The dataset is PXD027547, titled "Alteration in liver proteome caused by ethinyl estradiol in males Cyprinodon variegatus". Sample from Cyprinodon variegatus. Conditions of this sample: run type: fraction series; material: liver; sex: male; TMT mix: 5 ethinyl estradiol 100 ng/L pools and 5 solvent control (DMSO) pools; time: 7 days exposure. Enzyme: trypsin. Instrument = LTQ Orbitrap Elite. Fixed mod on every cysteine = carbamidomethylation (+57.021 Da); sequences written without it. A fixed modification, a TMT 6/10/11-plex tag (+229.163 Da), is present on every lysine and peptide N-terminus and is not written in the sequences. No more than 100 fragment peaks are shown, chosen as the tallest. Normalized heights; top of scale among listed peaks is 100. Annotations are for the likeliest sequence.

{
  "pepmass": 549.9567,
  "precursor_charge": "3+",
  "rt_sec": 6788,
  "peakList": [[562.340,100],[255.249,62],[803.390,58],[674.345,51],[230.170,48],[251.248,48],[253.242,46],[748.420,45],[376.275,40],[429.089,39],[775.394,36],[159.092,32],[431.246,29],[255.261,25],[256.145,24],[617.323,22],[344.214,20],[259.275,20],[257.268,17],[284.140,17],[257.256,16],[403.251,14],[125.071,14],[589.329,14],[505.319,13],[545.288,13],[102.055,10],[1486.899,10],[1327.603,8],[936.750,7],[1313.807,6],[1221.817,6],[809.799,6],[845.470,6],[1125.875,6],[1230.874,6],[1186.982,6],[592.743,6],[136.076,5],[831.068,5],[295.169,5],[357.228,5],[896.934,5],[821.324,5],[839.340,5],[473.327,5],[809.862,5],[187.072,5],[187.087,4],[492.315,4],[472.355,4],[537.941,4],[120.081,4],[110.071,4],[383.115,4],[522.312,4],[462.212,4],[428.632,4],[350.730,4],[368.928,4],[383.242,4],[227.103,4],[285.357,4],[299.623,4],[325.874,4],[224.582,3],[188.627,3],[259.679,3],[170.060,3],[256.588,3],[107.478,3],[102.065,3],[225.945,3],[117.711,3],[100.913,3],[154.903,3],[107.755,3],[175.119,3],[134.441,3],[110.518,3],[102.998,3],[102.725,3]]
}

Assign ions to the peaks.
y1 +K = 376.275, y2 +E = 505.319, y3 +G = 562.340, y4 +W = 748.420, y5 +P = 845.470, b1 +N = 344.214, b2 +S = 431.246, b3 +W = 617.323, b4 +G = 674.345, b5 +E = 803.390, a2 = 403.251, a3 = 589.329, a5 = 775.394, immonium E = 102.055, immonium W = 159.092, cleaved tag = 230.170

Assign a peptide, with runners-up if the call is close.
NSWGEPWGEK
How sure: almost certain
Next best: none